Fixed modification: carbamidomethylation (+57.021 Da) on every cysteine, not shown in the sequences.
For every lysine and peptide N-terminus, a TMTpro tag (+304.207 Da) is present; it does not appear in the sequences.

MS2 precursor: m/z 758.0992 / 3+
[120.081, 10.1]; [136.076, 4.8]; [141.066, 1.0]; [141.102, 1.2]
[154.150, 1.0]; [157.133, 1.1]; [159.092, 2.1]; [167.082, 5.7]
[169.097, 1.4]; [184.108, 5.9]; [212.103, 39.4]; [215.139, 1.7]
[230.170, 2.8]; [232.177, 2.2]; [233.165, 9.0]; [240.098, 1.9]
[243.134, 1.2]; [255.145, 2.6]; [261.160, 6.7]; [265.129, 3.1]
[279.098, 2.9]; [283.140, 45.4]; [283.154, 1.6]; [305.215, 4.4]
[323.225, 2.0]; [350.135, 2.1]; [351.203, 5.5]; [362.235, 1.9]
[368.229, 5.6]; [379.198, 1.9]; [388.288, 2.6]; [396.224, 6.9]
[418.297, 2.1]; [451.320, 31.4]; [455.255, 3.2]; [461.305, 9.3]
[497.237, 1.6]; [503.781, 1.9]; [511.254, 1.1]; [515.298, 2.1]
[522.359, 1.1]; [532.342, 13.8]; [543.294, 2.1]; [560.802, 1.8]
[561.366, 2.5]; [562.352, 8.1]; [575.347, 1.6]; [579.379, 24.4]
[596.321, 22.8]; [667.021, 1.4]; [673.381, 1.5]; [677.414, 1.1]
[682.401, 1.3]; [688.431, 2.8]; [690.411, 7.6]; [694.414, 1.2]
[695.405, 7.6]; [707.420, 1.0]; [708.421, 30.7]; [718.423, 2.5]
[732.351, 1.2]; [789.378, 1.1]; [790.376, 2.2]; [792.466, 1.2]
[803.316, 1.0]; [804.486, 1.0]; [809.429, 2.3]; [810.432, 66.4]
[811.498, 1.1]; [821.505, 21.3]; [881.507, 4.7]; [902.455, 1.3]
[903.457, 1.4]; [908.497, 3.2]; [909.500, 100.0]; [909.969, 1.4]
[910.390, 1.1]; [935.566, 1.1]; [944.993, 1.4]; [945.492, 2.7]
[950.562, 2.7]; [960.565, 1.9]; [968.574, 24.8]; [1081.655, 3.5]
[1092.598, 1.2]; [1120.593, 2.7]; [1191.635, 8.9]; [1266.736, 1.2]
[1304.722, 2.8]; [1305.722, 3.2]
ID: GVAYDVPNAIFLEQK
Match confidence: 0.99
Chemical formula: C93[13C]14H168N20[15N]4O29
Calculated monoisotopic mass: 2271.2760 Da
Intensity explained: 81%
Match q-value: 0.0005
Protein's organism: Mus musculus
Observed mass: 2271.276 Da
Order taken from the database: none
Interpreted peaks:
  451.32 y1 +K
  579.38 y2 +Q
  708.42 y3 +E
  821.51 y4 +L
  968.57 y5 +F
  1081.66 y6 +I
  1266.74 y8 +NA
  682.40 y9++ +P
  362.24 b1 +G
  461.31 b2 +V
  532.34 b3 +A
  695.41 b4 +Y
  810.43 b5 +D
  909.50 b6 +V
  1120.59 b8 +PN
  1191.64 b9 +A
  1304.72 b10 +I
  561.37 y2-H2O
  562.35 y2-NH3
  690.41 y3-H2O
  804.49 y4-NH3
  950.56 y5-H2O
  881.51 a6
  1092.60 a8
  184.11 int PN-CO
  212.10 int PN
  215.14 int LE-CO
  233.17 int IF-CO
  243.13 int LE
  261.16 int IF
  279.10 int YD
  283.14 int PNA
  350.14 int AYD
  396.22 int PNAI
  543.29 int PNAIF
  120.08 F immonium
  136.08 Y immonium
  305.22 intact tag
  1305.72 b10 iso1

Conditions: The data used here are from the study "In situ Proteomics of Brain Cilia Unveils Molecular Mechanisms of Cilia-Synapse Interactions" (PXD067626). The origin of the sample is Mus musculus. Experimental condition: extract: streptavidin-enriched biotinylated proteins; fraction: fraction 7. The protease here was trypsin. Fragmentation mode: HCD.